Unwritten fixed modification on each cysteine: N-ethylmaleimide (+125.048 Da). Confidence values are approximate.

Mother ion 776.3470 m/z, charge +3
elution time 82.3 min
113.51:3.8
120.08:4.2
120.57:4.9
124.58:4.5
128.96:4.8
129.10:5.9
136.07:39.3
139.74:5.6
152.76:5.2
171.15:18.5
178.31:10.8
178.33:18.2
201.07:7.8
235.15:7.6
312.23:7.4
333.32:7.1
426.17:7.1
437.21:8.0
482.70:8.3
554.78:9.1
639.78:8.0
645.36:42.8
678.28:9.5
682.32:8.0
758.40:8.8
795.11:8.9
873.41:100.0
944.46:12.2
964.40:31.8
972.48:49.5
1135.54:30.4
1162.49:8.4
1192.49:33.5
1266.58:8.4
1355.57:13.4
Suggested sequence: VVISAPSADAPMYVCGVNLDK + an iron(III) ion in place of three protons (+52.911 Da) (site open) (0.40)
What each peak is:
113.51:3.8 [none]
120.08:4.2 [none]
120.57:4.9 [none]
124.58:4.5 [none]
128.96:4.8 [none]
129.10:5.9 [y1-H2O]
136.07:39.3 [immonium Y]
139.74:5.6 [none]
152.76:5.2 [none]
171.15:18.5 [a2]
178.31:10.8 [none]
178.33:18.2 [none]
201.07:7.8 [none]
235.15:7.6 [none]
312.23:7.4 [b3]
333.32:7.1 [none]
426.17:7.1 [none]
437.21:8.0 [y7++]
482.70:8.3 [none]
554.78:9.1 [none]
639.78:8.0 [none]
645.36:42.8 [y6]
678.28:9.5 [none]
682.32:8.0 [y11++]
758.40:8.8 [none]
795.11:8.9 [none]
873.41:100.0 [y7]
944.46:12.2 [none]
964.40:31.8 [b10]
972.48:49.5 [y8]
1135.54:30.4 [y9]
1162.49:8.4 [none]
1192.49:33.5 [b12]
1266.58:8.4 [y10]
1355.57:13.4 [b13]

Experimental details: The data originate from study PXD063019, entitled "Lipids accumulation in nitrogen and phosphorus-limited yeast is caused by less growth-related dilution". The study's record names Yarrowia lipolytica and Rhodotorula toruloides. Experimental condition: strain: IFO0880; material: cells; method: label-free data-dependent acquisition, Orbitrap Fusion Lumos. Digestion protease: trypsin. Fragmentation | HCD.